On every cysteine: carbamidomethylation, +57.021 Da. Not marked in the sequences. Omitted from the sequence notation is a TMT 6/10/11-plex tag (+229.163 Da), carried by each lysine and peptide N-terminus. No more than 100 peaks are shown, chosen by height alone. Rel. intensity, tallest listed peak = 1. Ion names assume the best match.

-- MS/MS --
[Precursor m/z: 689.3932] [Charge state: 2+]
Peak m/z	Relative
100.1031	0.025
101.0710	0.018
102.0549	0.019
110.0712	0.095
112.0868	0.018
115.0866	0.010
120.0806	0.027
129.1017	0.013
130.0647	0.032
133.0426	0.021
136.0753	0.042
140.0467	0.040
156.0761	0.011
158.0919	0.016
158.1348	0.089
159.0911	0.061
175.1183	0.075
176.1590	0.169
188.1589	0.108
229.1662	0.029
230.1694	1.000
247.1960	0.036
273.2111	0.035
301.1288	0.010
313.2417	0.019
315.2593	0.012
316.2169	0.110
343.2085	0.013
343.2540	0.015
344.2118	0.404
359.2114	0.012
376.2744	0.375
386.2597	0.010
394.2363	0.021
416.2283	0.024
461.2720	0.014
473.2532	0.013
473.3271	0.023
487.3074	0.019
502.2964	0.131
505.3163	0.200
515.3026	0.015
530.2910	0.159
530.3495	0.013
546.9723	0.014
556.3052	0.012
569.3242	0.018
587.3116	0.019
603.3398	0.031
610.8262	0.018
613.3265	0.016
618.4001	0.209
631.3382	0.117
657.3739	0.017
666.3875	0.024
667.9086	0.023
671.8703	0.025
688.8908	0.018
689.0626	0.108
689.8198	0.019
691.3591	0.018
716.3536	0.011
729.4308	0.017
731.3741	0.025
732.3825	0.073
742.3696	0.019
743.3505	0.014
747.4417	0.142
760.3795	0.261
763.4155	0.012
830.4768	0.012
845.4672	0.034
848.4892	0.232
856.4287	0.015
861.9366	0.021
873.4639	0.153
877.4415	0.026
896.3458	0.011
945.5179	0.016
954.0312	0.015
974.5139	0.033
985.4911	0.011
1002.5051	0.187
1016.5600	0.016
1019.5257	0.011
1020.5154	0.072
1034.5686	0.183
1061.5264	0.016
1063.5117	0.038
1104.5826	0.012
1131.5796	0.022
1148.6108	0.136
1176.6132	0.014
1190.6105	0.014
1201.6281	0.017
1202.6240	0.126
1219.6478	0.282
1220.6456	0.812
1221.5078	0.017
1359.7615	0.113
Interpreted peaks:
- 102.0549: imm E
- 159.0911: imm W
- 230.1694: cleaved tag
- 316.2169: a1
- 344.2118: b1
- 376.2744: y1
- 487.3074: y2-H2O
- 502.2964: a2
- 505.3163: y2
- 530.2910: b2
- 603.3398: a3
- 613.3265: b3-H2O
- 618.4001: y3
- 631.3382: b3
- 729.4308: y4-H2O
- 732.3825: a4
- 742.3696: b4-H2O
- 743.3505: b4-NH3
- 747.4417: y4
- 760.3795: b4
- 830.4768: y5-H2O
- 845.4672: a5
- 848.4892: y5
- 856.4287: b5-NH3
- 873.4639: b5
- 974.5139: a6
- 1002.5051: b6
- 1016.5600: y6-H2O
- 1034.5686: y6
Possible peptides:
* NWTELEK, 99%
Mods: only the fixed ones | Calculated mass: 1376.7706 Da | Precursor error: +0.9 ppm | Explained intensity: 56% | Cleavages seen: 6 of 6 | Source protein: Vacuolar protein sorting-associated protein 16 homolog (NEMVEDRAFT_v1g228040, A7RHU4) | Taxon: Nematostella vectensis | Neutral mass: 1376.772 Da

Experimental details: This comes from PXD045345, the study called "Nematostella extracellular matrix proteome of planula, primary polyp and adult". Sample origin: Nematostella vectensis. The sample: material: decellularized mesoglea (extracellular matrix). Protease: trypsin. MS instrument: Q Exactive.